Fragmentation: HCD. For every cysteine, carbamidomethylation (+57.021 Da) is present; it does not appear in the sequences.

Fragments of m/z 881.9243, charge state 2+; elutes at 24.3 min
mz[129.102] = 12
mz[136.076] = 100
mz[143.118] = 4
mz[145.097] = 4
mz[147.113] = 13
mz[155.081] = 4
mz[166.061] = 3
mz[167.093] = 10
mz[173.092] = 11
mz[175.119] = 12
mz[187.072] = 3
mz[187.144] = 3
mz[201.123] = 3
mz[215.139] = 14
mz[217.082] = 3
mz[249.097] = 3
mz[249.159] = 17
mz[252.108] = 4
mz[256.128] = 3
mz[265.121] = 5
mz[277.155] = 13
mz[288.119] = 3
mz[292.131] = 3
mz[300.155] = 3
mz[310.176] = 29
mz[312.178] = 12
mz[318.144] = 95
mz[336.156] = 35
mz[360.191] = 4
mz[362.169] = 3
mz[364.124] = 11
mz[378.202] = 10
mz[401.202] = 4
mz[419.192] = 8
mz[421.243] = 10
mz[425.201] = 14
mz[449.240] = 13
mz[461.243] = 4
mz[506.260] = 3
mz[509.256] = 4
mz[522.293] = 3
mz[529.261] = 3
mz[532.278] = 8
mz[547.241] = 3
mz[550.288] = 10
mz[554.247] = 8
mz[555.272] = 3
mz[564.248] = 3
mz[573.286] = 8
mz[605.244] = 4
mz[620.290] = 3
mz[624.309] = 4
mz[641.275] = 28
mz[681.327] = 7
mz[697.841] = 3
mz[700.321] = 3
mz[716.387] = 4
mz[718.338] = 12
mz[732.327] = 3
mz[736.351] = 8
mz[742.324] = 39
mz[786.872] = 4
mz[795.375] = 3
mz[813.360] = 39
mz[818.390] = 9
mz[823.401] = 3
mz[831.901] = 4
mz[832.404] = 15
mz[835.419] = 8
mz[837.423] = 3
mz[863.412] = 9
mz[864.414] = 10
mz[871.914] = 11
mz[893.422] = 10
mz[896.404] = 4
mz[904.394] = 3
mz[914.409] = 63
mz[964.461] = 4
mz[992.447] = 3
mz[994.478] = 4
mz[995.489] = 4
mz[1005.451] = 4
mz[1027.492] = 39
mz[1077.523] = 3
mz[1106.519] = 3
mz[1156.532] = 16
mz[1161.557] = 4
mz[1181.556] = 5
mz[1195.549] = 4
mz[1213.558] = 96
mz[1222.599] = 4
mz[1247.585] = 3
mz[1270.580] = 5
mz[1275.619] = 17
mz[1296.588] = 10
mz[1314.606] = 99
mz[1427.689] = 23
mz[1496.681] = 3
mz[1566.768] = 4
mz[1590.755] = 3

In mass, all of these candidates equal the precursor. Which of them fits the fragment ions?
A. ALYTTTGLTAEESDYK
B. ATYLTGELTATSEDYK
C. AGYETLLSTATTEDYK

The peptide is ATYLTGELTATSEDYK (B). Number of matched b and y ions: 8 for A, 19 for B and 7 for C.

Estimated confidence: very high
Annotated peaks: 129.10: y1-18; 136.08: imm Y; 145.10: a2; 147.11: y1; 155.08: b2-18; 173.09: b2; 187.07: internal GE; 187.14: internal LT-28; 215.14: internal LT; 217.08: internal SE; 249.16: internal YL-28; 277.16: internal YL; 288.12: internal TGE; 300.16: internal GEL; 310.18: y2; 318.14: b3-18; 336.16: b3; 360.19: internal TYL-18; 378.20: internal TYL; 401.20: internal LTGE; 421.24: a4; 425.20: y3; 449.24: b4; 522.29: a5; 532.28: b5-18; 550.29: b5; 554.25: y4; 641.28: y5; 718.34: b7-18; 736.35: b7; 742.32: y6; 786.87: y14-18^2; 813.36: y7; 896.40: y8-18; 914.41: y8; 1027.49: y9; 1156.53: y10; 1195.55: y11-18; 1213.56: y11; 1296.59: y12-18; 1314.61: y12; 1427.69: y13; 1590.76: y14